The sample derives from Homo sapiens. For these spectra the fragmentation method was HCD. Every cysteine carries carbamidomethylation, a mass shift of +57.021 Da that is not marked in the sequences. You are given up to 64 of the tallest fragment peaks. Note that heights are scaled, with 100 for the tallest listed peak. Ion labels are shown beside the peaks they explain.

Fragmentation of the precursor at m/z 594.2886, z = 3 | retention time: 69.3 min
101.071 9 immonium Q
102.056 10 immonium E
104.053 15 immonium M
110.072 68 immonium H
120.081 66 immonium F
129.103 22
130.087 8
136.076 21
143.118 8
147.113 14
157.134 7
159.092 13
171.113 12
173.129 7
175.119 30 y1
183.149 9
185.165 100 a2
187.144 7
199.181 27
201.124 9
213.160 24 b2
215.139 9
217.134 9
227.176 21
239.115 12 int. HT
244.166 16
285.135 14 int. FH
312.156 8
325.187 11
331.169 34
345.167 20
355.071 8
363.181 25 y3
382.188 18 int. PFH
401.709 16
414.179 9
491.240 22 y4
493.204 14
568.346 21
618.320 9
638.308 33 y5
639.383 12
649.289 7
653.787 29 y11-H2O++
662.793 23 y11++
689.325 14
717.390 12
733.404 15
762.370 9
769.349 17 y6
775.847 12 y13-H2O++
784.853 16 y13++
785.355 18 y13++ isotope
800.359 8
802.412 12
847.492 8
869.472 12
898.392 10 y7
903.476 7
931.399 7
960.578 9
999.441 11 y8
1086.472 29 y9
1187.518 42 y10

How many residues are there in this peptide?
15 amino acid residues.

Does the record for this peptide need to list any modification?
The answer is no.

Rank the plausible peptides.
VLPFHTSTEMFQGMR
Probability: 99%
Competing matches: none close

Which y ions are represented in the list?
y1, y3, y4, y5, y6, y7, y8, y9, y10, y11 and y13.

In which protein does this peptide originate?
Short-chain dehydrogenase/reductase 3 (DHRS3, O75911), residues 217 to 231.

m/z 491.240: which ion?
Ion y4 is the peak at m/z 491.240: the last 4 residues (QGMR), charge 1+.